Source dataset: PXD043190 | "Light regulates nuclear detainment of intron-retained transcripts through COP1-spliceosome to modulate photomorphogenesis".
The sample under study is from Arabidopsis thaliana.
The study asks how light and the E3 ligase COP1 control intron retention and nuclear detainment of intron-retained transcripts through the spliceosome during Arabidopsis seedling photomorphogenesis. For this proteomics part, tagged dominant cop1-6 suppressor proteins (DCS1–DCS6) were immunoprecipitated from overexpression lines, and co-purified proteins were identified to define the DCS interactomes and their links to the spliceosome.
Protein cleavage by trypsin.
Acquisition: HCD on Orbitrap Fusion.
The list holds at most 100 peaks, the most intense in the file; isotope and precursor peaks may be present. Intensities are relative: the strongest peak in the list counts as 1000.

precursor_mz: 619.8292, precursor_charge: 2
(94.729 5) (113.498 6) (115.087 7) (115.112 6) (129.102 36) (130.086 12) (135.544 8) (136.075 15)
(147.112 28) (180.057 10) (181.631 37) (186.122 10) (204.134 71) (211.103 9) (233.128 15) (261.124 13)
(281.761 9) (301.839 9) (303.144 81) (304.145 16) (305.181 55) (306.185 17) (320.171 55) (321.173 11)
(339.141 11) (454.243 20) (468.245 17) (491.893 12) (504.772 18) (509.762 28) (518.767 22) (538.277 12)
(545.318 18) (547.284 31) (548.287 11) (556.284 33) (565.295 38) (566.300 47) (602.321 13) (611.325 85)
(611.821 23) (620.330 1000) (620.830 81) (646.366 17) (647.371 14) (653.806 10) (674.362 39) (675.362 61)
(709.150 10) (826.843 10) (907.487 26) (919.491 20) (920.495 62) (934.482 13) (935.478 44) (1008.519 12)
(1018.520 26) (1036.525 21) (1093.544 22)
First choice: YRPKEPYTGK (very strong)
Modified residues: none
Molecular formula: C57H87N15O16
Mass error: -1.4 ppm
Matched intensity: 27%
Backbone bonds with an ion: 7 of 9
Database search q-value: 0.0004
Fragment assignments:
* 303.144 = b2-NH3
* 204.134 = y2
* 320.171 = b2
* 305.181 = y3
* 674.362 = b5
* 565.295 = y5
* 129.102 = y1-H2O
* 547.284 = y5-H2O
* 147.112 = y1
* 919.491 = y8
* 545.318 = b4
* 468.245 = y4
* 646.366 = a5
* 306.185 = y3 13C
* 304.145 = b2-NH3 13C
* 136.075 = immonium Y
* 233.128 = internal PY-CO
* 647.371 = a5 13C
* 934.482 = b7
* 261.124 = internal PY
* 130.086 = y1-NH3
* 548.287 = y5-H2O 13C
* 321.173 = b2 13C
* 186.122 = y2-H2O